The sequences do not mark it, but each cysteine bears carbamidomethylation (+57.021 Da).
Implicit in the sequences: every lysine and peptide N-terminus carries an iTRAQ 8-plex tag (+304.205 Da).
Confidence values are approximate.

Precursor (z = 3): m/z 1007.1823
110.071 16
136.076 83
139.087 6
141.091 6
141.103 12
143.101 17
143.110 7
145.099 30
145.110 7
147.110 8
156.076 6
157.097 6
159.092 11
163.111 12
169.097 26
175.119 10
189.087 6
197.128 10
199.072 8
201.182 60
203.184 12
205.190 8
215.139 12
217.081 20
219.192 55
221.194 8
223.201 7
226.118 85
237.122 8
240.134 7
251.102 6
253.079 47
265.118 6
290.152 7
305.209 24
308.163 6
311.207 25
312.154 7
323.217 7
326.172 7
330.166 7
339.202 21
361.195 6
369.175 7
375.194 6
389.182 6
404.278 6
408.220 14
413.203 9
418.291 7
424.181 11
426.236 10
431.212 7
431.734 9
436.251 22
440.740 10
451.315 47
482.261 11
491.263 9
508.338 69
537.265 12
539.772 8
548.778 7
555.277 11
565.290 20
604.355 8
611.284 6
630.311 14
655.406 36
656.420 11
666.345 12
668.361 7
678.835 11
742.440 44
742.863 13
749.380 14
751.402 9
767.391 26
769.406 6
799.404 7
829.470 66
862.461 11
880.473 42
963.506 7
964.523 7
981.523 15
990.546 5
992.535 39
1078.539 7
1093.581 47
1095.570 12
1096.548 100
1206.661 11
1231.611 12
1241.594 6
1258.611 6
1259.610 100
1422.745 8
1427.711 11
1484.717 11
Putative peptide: METTITDYPAGLSEITYSSFGK
Reliability: 99%
PTMs: only the fixed ones; Precursor error: -3.5 ppm; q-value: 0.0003; From protein: F-box protein-like protein (C7M84_010152, A0A3R7M4A6); Position in protein: 238-259; Species: Penaeus vannamei
Identified fragments: y1 = 451.315 | y2 = 508.338 | y3 = 655.406 | y4 = 742.440 | y5 = 829.470 | y6 = 992.535 | y7 = 1093.581 | y8 = 1206.661 | y9++ = 668.361 | y10 = 1422.745 | b1 = 436.251 | b2 = 565.290 | b3 = 666.345 | b4 = 767.391 | b5 = 880.473 | b6 = 981.523 | b7 = 1096.548 | b8 = 1259.610 | b10 = 1427.711 | b11 = 1484.717 | b4-H2O = 749.380 | b5-H2O = 862.461 | b6-H2O = 963.506 | b7-H2O = 1078.539 | b8-H2O = 1241.594 | a8 = 1231.611 | internal PA-CO = 141.103 | internal PA = 169.097 | internal TD-CO = 189.087 | internal TI-H2O = 197.128 | internal TD-H2O = 199.072 | internal TI = 215.139 | internal TD = 217.081 | internal PAG = 226.118 | internal TY-CO = 237.122 | internal YS = 251.102 | internal TY = 265.118 | internal ITD-H2O = 312.154 | internal ITD = 330.166 | internal PAGL = 339.202 | internal YPAG = 389.182 | internal PAGLS = 426.236 | internal TITD = 431.212 | internal PAGLSE = 555.277 | imm Y = 136.076

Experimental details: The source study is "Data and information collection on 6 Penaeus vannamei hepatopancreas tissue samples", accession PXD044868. Sampled organism(s): Penaeus vannamei. Conditions of this sample: material: hepatopancreas; treatment: white spot syndrome virus infection; time: 12 h post infection. Protease for the digest: trypsin. MS instrument: Q Exactive HF.